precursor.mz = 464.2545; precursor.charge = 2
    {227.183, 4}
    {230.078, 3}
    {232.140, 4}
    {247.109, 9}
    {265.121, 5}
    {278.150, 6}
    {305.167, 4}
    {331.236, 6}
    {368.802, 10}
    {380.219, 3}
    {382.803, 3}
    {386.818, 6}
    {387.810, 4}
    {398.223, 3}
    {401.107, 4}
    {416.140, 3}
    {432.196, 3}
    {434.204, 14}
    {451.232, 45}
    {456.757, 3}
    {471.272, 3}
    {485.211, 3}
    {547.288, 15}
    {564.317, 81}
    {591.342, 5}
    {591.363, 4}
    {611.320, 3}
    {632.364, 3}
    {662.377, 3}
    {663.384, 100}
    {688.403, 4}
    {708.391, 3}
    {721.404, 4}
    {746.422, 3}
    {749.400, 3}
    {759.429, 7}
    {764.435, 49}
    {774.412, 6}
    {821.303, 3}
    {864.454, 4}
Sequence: YTVLFER
Match confidence: 0.99
Alternative assignments: none close
Chemical formula: C44H66N10O12
Monoisotopic mass: 926.4862 Da
Precursor error: +8.9 ppm
Intensity explained: 72%
Bond coverage: 4 of 6
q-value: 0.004
Protein match: Mitochondrial 2-oxoglutarate/malate carrier protein (SLC25A11, Q02978)
Organism: Homo sapiens
Measured neutral mass: 926.494 Da
Specificity: one end was not made by the enzyme
Order not shown by the fragments: F5-R7
Fragment assignments: 247.11: b2-H2O; 265.12: b2; 434.20: y3-NH3; 451.23: y3; 547.29: y4-NH3; 564.32: y4; 663.38: y5; 746.42: y6-H2O; 764.44: y6

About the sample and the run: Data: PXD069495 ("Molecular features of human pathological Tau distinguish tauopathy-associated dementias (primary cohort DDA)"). Sampled organism(s): Homo sapiens. Protein digestion was performed with trypsin. Mass spectrometer used: timsTOF Pro.